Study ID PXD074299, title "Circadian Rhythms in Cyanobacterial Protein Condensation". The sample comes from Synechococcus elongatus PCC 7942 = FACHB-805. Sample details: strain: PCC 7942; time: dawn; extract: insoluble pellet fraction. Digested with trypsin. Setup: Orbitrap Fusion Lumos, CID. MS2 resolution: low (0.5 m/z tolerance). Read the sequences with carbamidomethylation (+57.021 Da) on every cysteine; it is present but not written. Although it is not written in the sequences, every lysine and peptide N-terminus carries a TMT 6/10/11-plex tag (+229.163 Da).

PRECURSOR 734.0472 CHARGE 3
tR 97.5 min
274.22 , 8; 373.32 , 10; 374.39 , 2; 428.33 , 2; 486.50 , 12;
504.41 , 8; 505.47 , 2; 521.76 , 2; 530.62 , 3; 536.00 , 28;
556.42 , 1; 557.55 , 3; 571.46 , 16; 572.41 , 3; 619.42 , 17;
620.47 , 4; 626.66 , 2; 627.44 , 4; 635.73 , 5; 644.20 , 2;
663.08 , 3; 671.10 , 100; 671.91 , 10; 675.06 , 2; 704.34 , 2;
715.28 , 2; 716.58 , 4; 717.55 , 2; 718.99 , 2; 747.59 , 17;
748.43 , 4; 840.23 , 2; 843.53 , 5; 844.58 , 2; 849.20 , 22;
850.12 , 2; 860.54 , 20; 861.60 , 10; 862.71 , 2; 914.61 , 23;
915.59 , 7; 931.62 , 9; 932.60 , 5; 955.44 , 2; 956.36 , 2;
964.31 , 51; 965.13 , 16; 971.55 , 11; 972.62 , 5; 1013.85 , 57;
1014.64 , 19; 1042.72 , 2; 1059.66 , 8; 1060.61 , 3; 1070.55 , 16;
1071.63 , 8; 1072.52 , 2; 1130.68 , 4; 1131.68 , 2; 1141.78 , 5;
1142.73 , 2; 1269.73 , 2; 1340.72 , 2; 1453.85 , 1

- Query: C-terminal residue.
  Residue: arginine (R).

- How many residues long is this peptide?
  The peptide has 18 residues.

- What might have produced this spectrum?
  * YYDTAAGVAQAIQDMVVR (confident)

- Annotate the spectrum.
  274.22 (y2) | 373.32 (y3) | 374.39 (y3 13C) | 486.50 (b7++ or y4-H2O) | 504.41 (y4) | 505.47 (y4 13C) | 530.62 (y9++) | 536.00 (b8++) | 556.42 (b2) | 571.46 (b9++) | 619.42 (y5) | 620.47 (y5 13C) | 671.10 (b11++) | 715.28 (y14++) | 747.59 (y6) | 748.43 (y6 13C) | 843.53 (b5) | 844.58 (b5 13C) | 849.20 (b14++) | 860.54 (y7) | 861.60 (y7 13C) | 931.62 (y8) | 932.60 (y8 13C) | 964.31 (b16++) | 971.55 (b7) | 972.62 (b7 13C) | 1013.85 (b17++) | 1059.66 (y9) | 1060.61 (y9 13C) | 1070.55 (b8) | 1071.63 (b8 13C) | 1130.68 (y10) | 1131.68 (y10 13C) | 1141.78 (b9) | 1142.73 (b9 13C) | 1269.73 (b10) | 1340.72 (b11) | 1453.85 (b12)